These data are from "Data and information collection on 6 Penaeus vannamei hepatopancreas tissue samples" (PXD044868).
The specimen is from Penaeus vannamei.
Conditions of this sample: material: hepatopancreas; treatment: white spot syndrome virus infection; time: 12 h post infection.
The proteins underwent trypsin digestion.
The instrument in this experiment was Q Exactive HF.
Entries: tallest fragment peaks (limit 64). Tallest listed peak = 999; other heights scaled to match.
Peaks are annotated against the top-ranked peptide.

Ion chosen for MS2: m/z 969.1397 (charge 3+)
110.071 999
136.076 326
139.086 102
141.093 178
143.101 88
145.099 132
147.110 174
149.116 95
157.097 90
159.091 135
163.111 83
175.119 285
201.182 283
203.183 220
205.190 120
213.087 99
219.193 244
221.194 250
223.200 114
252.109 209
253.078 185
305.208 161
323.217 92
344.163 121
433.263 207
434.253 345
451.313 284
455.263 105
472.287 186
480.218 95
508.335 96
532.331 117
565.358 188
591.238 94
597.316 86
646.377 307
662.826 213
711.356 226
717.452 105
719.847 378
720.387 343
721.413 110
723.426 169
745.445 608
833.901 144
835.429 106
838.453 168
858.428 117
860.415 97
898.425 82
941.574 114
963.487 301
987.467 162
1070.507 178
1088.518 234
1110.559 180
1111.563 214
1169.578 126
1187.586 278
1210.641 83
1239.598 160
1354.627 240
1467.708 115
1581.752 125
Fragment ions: 110.071 -> imm H, 136.076 -> imm Y, 175.119 -> y1, 252.109 -> int. HN, 434.253 -> b1, 455.263 -> y4-NH3, 472.287 -> y4, 480.218 -> int. HNID, 597.316 -> b2, 662.826 -> b8^2+, 711.356 -> b3, 719.847 -> b9^2+, 833.901 -> b11^2+, 835.429 -> y7, 858.428 -> b4, 898.425 -> b12^2+, 963.487 -> y9, 987.467 -> b5, 1070.507 -> b6-H2O, 1088.518 -> b6, 1110.559 -> y10, 1111.563 -> y10 isotope, 1169.578 -> b7-H2O, 1187.586 -> b7, 1239.598 -> y11, 1354.627 -> y12, 1467.708 -> y13, 1581.752 -> y14
Best hit: [iTRAQ8plex]-EYNFETVHNIDEFGADFTPTVR - 0.99
Theoretical neutral mass: 2904.3873 Da | Explained intensity: 51% | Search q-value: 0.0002 | Protein match: Lysophospholipid acyltransferase 7 (C7M84_011878, A0A3R7SPR2) | Residues: 646-667 | Measured neutral mass: 2904.397 Da | Residues the ladder does not order: G14-A15, D16-T18, P19-V21